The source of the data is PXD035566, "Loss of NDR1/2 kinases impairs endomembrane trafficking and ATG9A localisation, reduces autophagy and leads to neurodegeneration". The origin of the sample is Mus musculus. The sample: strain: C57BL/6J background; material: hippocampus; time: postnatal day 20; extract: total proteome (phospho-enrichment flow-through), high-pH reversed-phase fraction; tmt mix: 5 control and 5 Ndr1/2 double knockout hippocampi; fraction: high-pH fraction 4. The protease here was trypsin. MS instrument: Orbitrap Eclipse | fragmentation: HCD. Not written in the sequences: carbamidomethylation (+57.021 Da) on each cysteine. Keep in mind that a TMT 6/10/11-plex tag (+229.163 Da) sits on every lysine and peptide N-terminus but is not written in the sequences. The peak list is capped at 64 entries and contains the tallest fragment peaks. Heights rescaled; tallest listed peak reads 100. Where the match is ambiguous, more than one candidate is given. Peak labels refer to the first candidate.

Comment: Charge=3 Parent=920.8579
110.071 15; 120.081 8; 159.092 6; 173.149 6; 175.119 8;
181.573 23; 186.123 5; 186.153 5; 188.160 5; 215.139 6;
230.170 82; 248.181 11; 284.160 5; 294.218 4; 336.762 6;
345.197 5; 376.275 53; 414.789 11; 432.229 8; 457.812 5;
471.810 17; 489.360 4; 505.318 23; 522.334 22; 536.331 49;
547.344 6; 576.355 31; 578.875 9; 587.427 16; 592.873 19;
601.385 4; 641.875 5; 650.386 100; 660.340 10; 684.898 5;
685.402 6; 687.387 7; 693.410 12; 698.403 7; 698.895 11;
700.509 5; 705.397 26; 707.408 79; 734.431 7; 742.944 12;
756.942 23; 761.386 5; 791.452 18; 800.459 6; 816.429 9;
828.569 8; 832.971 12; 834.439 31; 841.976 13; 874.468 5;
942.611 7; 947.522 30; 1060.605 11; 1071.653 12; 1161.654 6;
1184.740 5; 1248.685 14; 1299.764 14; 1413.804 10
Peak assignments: y1 +K = 376.275; y2 +E = 505.318; y3 +A = 576.355; y4 +E = 705.397; y5 +E = 834.439; y6 +L = 947.522; y7 +L = 1060.605; y8 +T = 1161.654; y9 +S = 1248.685; b1 +K = 587.427; b1²⁺ = 294.218; b2 +L = 700.509; b3 +Q = 828.569; b3²⁺ = 414.789; b4 +N = 942.611; b4²⁺ = 471.810; b5 +E = 1071.653; b5²⁺ = 536.331; b6 +L = 1184.740; b6²⁺ = 592.873; b7 +D = 1299.764; b7²⁺ = 650.386; b8 +N = 1413.804; b8²⁺ = 707.408; b9²⁺ +V = 756.942; b10²⁺ +S = 800.459; y4-H2O = 687.387; y5-H2O = 816.429; b7-NH3²⁺ = 641.875; b8-H2O²⁺ = 698.403; b8-NH3²⁺ = 698.895; b10-H2O²⁺ = 791.452; b11-H2O²⁺ = 841.976; internal TL = 215.139; cleaved tag = 230.170
Top candidate: KLQNELDNVSTLLEEAEK
Chance of being right: 0.99
PTMs: only the fixed ones; Calculated mass: 2759.5525 Da; Error: -0.2 ppm; Share of listed intensity explained: 76%; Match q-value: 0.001; Protein's organism: Mus musculus; Measured neutral mass: 2759.552 Da; Termini: one end was not made by the enzyme; Stretches of unproven order: none